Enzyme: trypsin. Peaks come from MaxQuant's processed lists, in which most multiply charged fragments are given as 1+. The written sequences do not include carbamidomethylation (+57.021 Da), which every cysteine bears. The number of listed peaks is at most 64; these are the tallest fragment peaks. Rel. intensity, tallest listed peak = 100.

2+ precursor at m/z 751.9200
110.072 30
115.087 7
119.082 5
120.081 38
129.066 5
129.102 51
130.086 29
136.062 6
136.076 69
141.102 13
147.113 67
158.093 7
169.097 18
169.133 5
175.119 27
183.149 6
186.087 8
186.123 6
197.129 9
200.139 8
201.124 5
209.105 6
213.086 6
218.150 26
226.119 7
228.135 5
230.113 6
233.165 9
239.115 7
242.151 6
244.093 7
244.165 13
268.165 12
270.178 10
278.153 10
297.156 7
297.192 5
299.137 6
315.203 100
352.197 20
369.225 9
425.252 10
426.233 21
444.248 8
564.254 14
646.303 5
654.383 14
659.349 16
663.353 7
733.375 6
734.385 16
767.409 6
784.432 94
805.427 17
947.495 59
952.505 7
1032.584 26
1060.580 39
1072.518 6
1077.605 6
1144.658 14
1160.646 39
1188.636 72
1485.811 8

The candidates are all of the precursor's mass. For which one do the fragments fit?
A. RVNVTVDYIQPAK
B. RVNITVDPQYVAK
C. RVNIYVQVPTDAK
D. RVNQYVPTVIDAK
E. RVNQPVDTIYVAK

Option A: RVNVTVDYIQPAK.

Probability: 99%
Ion assignments:
y1: 147.113
y2: 218.150
y3: 315.203
b7: 784.432
b8: 947.495
b9: 1060.580
b10: 1188.636
y1-H2O: 129.102
y1-NH3: 130.086
y2-H2O: 200.139
y2-NH3: 201.124
y3-H2O: 297.192
y4-H2O: 425.252
y4-NH3: 426.233
b7-NH3: 767.409
a9: 1032.584
a10: 1160.646
internal-PA-CO: 141.102
internal-PA: 169.097
internal-QP: 226.119
internal-IQ: 242.151
internal-QPA: 297.156
immonium Y: 136.076